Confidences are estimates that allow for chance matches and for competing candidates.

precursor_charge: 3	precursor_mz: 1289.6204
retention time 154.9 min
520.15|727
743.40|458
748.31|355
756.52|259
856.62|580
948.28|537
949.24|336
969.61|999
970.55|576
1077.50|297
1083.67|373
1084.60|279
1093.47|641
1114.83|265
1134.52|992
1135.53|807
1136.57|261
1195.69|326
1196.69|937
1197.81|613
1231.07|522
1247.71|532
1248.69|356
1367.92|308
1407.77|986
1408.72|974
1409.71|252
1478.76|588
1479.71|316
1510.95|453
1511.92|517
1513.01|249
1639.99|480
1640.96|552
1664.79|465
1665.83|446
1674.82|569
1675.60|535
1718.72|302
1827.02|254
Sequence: (tmt)-ATGGQVLLNLSNLEGEETFDAAC(cam)LGEAEEVSEER (90%)
Formula: C159[13C]4H261N42[15N]O63S | Theoretical neutral mass: 3865.8367 Da | Mass error: +0.7 ppm | Explained intensity: 80% | Observed mass: 3865.839 Da | Order not shown by the fragments: A1-V6, S11-L13, G15-F19, D20-A21, A27-E28, E29-V30, S31-R34
Identified fragments:
520.15|727 y4
743.40|458 b6
748.31|355 y6
756.52|259 unassigned
856.62|580 b7
948.28|537 y8
949.24|336 y8 13C
969.61|999 b8
970.55|576 b8 13C
1077.50|297 y9
1083.67|373 b9
1084.60|279 b9 13C
1093.47|641 unassigned
1114.83|265 y20^2
1134.52|992 y10
1135.53|807 y10 13C
1136.57|261 unassigned
1195.69|326 unassigned
1196.69|937 b10
1197.81|613 b10 13C
1231.07|522 b22^2
1247.71|532 y11
1248.69|356 y11 13C
1367.92|308 unassigned
1407.77|986 y12
1408.72|974 y12 13C
1409.71|252 unassigned
1478.76|588 y13
1479.71|316 y13 13C
1510.95|453 b13
1511.92|517 b13 13C
1513.01|249 unassigned
1639.99|480 b14
1640.96|552 b14 13C
1664.79|465 y15
1665.83|446 y15 13C
1674.82|569 unassigned
1675.60|535 unassigned
1718.72|302 unassigned
1827.02|254 unassigned

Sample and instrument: Source species: Paratrimastix pyriformis. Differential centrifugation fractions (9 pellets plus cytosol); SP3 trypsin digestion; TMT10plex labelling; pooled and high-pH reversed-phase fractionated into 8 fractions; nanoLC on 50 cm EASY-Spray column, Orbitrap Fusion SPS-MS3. Sample conditions: material: cells; tmt channels: differential centrifugation subcellular fractions (LOPIT). Protease for the digest: trypsin. Spectra were recorded on Orbitrap Fusion using CID fragmentation. MS2 resolution: low (0.5 m/z tolerance).